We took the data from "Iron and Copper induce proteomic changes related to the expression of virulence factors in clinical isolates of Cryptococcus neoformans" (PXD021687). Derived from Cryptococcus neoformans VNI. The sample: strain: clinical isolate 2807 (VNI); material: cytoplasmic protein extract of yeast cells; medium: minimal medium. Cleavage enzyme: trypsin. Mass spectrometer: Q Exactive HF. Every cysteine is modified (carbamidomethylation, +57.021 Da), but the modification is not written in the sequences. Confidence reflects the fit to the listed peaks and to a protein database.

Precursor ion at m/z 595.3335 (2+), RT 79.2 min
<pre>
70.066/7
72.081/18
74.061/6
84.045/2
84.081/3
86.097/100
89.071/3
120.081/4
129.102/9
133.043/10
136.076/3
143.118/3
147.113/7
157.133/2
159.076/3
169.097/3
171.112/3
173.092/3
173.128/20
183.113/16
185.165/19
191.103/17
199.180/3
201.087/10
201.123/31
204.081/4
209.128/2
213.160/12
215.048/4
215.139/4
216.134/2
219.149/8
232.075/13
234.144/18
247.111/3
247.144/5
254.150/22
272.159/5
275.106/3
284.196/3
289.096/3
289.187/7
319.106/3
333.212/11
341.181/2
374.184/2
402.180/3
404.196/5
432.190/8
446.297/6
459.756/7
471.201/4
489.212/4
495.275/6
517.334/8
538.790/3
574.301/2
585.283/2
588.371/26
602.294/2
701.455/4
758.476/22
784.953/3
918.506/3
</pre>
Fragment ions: 72.081 is immonium V, 84.081 is immonium K-NH3, 86.097 is immonium L/I, 129.102 is y1-H2O, 133.043 is immonium C(cam), 143.118 is int. GI-CO, 147.113 is y1, 159.076 is int. SA, 171.112 is int. GI, 173.128 is a2, 183.113 is b2-H2O, 185.165 is int. IV-CO, 201.123 is b2, 204.081 is int. AC-CO, 213.160 is int. IV, 216.134 is y2-H2O, 232.075 is int. AC, 234.144 is y2, 254.150 is b3-H2O, 272.159 is b3, 284.196 is int. AIV, 289.096 is int. ACG, 319.106 is int. SAC, 333.212 is y3, 402.180 is int. ACGI, 404.196 is a4, 432.190 is b4, 446.297 is y4, 459.756 is y9++, 471.201 is b5-H2O, 489.212 is b5, 495.275 is y10++, 517.334 is y5, 538.790 is y11++, 574.301 is a6, 588.371 is y6, 602.294 is b6, 701.455 is y7, 758.476 is y8, 918.506 is y9
Candidates:
1. LSACGIAAIVSK: 0.99
PTMs: only the fixed ones | Theoretical neutral mass: 1188.6536 Da | Error: -1.0 ppm | Backbone bonds with an ion: 11 of 11 | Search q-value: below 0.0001